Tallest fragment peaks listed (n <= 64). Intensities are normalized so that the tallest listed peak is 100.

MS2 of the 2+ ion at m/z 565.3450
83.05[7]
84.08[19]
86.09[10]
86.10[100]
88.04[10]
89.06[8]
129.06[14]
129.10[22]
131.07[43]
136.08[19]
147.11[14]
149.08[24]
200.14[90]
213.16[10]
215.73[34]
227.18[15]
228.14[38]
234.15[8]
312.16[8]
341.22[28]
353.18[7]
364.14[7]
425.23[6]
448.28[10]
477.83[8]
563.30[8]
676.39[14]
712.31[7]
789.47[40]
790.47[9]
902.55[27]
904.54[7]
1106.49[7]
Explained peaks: 147.11 [y1 +K], 234.15 [y2 +S], 448.28 [y4 +TL], 563.30 [y5 +D], 676.39 [y6 +L], 789.47 [y7 +I], 902.55 [y8 +I], 228.14 [b2 +NL], 341.22 [b3 +I], 129.10 [y1-H2O], 200.14 [a2], 227.18 [int LI], 84.08 [immonium K-NH3], 86.10 [immonium L/I], 88.04 [immonium D]
Possible sequences:
* NLIILDTLSK | 0.99
Mods: none
Theoretical neutral mass: 1128.6754 Da
Matched intensity: 65%
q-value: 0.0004

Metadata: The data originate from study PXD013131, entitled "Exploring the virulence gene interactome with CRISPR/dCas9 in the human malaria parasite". The sample under study is from Plasmodium falciparum 3D7. Sample details: strain: 3D7. Cleavage enzyme: trypsin. Recorded with HCD fragmentation (instrument: Q Exactive HF-X).